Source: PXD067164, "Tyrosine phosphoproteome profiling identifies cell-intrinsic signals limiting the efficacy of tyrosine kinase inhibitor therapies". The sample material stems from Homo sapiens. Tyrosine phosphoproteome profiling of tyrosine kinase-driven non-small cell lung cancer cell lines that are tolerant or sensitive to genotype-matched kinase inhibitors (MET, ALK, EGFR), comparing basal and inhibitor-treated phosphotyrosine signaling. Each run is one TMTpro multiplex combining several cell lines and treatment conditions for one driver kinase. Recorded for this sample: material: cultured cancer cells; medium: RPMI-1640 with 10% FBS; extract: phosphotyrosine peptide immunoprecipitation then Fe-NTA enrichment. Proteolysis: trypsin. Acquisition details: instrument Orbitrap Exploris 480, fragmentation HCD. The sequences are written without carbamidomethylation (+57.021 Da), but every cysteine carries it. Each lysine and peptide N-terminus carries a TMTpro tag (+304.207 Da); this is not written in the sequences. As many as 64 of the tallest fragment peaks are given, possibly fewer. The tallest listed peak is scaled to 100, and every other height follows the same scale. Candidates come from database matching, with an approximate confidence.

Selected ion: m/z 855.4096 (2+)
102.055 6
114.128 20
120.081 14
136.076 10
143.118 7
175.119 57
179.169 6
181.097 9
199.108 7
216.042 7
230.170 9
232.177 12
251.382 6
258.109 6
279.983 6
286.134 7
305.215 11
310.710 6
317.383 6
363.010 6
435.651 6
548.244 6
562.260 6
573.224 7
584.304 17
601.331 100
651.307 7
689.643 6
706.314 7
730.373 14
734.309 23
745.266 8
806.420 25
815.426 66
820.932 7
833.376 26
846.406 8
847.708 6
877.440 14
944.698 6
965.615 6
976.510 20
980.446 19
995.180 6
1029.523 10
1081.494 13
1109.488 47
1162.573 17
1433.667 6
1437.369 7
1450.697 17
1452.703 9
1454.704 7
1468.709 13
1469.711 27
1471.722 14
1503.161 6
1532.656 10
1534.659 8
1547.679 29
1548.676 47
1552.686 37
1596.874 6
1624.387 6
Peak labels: imm(E) at 102.06; imm(F) at 120.08; imm(Y) at 136.08; y1 at 175.12; int PT-H2O at 181.10; int PT at 199.11; imm(Y(ph)) at 216.04; whole tag at 305.22; b1 at 548.24; y5-NH3 at 584.30; y5 at 601.33; a3 at 706.31; y6 at 730.37; b3 at 734.31; parent-H3PO4^2 at 806.42; b4 at 833.38; parent-H2O^2 at 846.41; y7 at 877.44; y8 at 976.51; b5 at 980.45; a6 at 1081.49; b6 at 1109.49; y10 at 1162.57
Candidates, best first:
- Y[Phospho]GEVFEPTVER, 99%
Modified residues: phosphorylation on Y1; Formula: C68[13C]7H114N15[15N]2O26P; Precursor mass error: +0.7 ppm; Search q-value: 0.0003; Organism: Homo sapiens